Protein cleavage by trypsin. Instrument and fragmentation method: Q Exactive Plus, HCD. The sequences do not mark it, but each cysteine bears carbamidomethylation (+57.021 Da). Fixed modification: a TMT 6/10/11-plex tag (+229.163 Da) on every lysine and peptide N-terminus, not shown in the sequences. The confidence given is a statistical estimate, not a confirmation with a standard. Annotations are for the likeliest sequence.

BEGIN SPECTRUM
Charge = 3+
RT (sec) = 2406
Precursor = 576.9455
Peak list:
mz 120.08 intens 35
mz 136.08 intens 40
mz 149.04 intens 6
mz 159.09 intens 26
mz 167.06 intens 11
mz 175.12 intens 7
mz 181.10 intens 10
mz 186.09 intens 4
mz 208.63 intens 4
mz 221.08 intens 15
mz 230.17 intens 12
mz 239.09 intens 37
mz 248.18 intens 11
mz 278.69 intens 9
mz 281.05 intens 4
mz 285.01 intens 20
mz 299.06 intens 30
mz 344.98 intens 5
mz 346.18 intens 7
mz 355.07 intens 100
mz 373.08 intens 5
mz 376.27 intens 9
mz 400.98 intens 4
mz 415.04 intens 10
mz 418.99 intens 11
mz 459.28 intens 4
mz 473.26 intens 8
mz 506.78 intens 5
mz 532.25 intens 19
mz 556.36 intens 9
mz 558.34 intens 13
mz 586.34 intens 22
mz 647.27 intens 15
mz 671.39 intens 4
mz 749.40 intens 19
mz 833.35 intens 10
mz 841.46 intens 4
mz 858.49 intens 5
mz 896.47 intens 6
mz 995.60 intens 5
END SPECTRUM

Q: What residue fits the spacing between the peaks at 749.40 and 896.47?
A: The observed gap, 147.07, agrees with the residue mass of phenylalanine (F), 147.07.

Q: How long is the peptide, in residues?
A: Residue count: 13.

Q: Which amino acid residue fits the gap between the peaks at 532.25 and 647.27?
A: Subtraction gives 115.02, which matches the residue mass of aspartate (D) (115.03).

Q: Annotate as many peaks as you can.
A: 175.12: y1; 346.18: y3; 532.25: y5; 647.27: y6; 833.35: y7; 473.26: b3; 586.34: b4; 749.40: b5; 896.47: b6; 558.34: a4; 120.08: imm(F); 136.08: imm(Y); 159.09: imm(W); 230.17: cleaved tag

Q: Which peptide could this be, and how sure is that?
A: GEGIYFWDGEGNR
Posterior probability: 0.99

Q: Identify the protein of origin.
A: Taurine--pyruvate aminotransferase (DQK91_07535, A0A6P1ZJ40), residues 34 to 46.